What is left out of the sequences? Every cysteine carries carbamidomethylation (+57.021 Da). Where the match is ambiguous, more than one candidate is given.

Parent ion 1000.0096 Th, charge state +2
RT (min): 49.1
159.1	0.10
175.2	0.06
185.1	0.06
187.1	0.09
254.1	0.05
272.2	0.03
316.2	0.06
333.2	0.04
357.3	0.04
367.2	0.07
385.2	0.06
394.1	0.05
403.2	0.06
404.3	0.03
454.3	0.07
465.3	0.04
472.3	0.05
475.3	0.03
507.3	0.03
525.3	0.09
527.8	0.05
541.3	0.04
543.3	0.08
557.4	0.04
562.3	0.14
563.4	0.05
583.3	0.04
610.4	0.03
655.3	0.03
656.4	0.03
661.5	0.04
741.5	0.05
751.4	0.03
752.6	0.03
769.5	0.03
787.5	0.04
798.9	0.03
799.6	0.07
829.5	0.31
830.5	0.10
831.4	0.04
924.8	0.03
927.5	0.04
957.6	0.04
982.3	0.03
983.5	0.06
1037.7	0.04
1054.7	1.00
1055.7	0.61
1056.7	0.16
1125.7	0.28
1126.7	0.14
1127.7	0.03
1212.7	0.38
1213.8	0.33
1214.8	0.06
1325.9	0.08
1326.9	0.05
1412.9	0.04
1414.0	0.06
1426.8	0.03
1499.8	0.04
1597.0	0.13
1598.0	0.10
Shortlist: {"SVESPSSLSAPQPAVSAASAR": "almost certain"}
PTMs: none
Calculated monoisotopic mass: 1998.0018 Da
Mass error: +1.4 ppm
Matched intensity: 73%
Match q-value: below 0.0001
Neutral mass: 1998.005 Da
Residues whose order the peaks leave open: S1-V2, E3-S4, P13-A14, S19-A20
Ion assignments: 175.2 [y1+], 333.2 [y3+], 404.3 [y4+], 475.3 [y5+], 562.3 [y6+], 661.5 [y7+], 829.5 [y9+], 957.6 [y10+], 1054.7 [y11+], 527.8 [y11++], 1125.7 [y12+], 1212.7 [y13+], 1325.9 [y14+], 1412.9 [y15+], 1499.8 [y16+], 1597.0 [y17+], 187.1 [b2+], 403.2 [b4+], 787.5 [b8+], 1037.7 [y11-NH3+], 385.2 [b4-H2O+], 769.5 [b8-H2O+], 927.5 [b10-H2O+], 159.1 [a2+], 472.3 [a5+], 830.5 [y9+ isotope], 1055.7 [y11+ isotope], 1126.7 [y12+ isotope], 1213.8 [y13+ isotope], 1326.9 [y14+ isotope], 1598.0 [y17+ isotope]

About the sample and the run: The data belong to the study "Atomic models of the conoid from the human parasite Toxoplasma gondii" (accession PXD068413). The sample was taken from Toxoplasma gondii. Proteolysis: trypsin. Run on Orbitrap Eclipse. Expect fragment mass errors of up to 0.5 m/z.